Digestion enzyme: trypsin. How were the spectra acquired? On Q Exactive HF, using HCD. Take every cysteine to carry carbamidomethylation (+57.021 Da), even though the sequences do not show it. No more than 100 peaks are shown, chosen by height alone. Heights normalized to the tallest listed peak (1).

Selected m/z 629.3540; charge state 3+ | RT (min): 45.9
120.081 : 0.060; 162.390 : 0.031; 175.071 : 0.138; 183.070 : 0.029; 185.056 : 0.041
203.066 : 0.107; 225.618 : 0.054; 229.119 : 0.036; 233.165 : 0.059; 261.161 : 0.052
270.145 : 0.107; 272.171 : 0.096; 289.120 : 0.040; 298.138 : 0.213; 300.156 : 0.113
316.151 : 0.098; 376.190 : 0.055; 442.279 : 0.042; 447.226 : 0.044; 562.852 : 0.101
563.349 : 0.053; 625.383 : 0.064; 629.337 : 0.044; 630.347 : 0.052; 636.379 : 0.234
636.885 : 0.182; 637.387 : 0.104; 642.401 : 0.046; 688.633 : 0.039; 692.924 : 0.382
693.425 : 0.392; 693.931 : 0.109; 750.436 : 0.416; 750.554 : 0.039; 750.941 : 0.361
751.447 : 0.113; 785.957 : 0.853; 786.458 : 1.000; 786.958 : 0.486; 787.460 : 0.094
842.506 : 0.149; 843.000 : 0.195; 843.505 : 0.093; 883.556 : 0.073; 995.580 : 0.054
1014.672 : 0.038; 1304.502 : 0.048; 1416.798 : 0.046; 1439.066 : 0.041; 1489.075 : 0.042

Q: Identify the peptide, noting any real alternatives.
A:
- DSIADIFLQQILTRPR (prob. 99%)

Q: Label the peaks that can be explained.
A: 120.08 imm F; 175.07 a2; 185.06 b2-H2O; 203.07 b2; 229.12 int(DI); 233.17 int(IF-CO); 261.16 int(IF); 272.17 y2; 298.14 b3-H2O; 300.16 int(IAD); 316.15 b3; 442.28 y7++; 447.23 int(ADIF); 562.85 y9++; 563.35 y9++ 13C; 625.38 y5-NH3; 636.38 y10++; 636.89 y10++ 13C; 637.39 y10++ 13C2; 642.40 y5; 692.92 y11++; 693.43 y11++ 13C; 693.93 y11++ 13C2; 750.44 y12++; 750.94 y12++ 13C; 751.45 y12++ 13C2; 785.96 y13++; 786.46 y13++ 13C; 786.96 y13++ 13C2; 787.46 y13++ 13C3; 842.51 y14++; 843.00 y14++ 13C; 843.51 y14++ 13C2; 883.56 y7

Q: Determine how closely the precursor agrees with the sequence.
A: The calculated m/z equals 629.3547; accordingly, the error equals -1.0 ppm.

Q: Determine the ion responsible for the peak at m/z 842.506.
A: m/z 842.506 = y14++; the last 14 residues (IADIFLQQILTRPR), charge 2+.

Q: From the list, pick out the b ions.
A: b2 and b3.